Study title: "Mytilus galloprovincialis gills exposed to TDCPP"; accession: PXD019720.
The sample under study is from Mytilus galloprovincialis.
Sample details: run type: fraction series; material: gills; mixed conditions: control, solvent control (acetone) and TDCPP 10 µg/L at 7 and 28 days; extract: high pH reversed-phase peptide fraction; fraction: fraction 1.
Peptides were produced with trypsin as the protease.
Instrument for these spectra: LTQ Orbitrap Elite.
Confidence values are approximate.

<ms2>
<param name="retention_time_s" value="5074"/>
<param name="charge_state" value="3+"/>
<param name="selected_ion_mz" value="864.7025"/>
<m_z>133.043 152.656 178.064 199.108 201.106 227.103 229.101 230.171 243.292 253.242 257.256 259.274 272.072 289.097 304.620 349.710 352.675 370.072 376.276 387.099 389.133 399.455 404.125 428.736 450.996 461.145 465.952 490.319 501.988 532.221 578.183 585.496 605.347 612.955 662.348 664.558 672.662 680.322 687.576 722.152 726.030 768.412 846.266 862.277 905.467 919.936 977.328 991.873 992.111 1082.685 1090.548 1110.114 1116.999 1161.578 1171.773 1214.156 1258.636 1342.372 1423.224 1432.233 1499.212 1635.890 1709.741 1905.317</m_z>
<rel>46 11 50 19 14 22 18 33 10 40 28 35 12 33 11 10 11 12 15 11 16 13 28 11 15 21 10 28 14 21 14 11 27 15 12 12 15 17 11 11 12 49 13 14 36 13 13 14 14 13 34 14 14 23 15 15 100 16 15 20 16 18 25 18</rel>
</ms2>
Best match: C[Carbamidomethyl]QDGVPEPMC[Carbamidomethyl]C[Carbamidomethyl]PAGQHYDNK[TMT6plex] (firm)
PTMs: carbamidomethylation on C1, carbamidomethylation on C10, carbamidomethylation on C11 and a TMT 6/10/11-plex tag on K20
Formula: C103[13C]4H163N30[15N]O36S4
Calculated mass: 2591.0864 Da
Precursor mass error: -0.3 ppm
Matched intensity: 41%
Bond coverage: 12 of 19
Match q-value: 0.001
Protein match: Uncharacterized protein (MGAL_10B005637, A0A8B6FYG0)
Taxon: Mytilus galloprovincialis
Neutral mass: 2591.086 Da
Stretches of unproven order: C1-Q2, V5-P8, M9-C11, G14-Q15
Peak identities:
133.043: a1
230.171: tag ion
272.072: b2-NH3
289.097: b2
376.276: y1
387.099: b3-NH3
389.133: internal PMC[Carbamidomethyl]
404.125: b3
461.145: b4
490.319: y2
605.347: y3
768.412: y4
905.467: y5
1090.548: y7
1161.578: y8
1258.636: y9
1709.741: y12